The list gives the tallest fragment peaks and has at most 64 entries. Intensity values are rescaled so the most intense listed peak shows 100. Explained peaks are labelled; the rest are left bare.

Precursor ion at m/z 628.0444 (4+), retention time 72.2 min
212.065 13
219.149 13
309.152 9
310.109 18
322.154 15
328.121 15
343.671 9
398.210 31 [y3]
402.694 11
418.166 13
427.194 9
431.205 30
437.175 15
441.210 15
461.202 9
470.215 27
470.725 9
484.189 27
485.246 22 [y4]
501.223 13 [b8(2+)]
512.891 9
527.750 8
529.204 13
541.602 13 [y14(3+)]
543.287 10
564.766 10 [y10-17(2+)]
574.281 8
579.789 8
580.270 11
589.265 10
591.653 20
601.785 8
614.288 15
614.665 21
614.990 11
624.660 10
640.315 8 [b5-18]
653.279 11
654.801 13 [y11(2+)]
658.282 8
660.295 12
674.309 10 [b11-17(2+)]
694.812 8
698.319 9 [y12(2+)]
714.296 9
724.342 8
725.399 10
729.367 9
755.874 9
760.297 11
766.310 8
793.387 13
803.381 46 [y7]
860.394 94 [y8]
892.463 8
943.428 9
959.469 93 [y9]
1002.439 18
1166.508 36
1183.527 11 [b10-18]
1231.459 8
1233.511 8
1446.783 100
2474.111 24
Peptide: WDDKINDNLSYWVGGNFSHNK (90%)
PTMs: none | Monoisotopic mass: 2508.1458 Da | Precursor mass error: +1.1 ppm | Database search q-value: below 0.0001 | Source protein: SusC-like TonB-dependent receptor (Fjoh_3525, A5FE36) | Location: 738-758 | Organism: Flavobacterium johnsoniae | Order not fixed by the main ion series: W1-D7, Y11-W12, G15-F17, H19-K21

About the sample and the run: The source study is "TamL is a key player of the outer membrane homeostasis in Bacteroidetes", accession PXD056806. The sample derives from Flavobacterium johnsoniae. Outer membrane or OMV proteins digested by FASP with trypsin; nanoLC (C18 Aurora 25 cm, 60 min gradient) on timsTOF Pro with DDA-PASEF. Experimental condition: medium: CYE medium. Digestion was done with trypsin. The mass spectrometer was timsTOF Pro.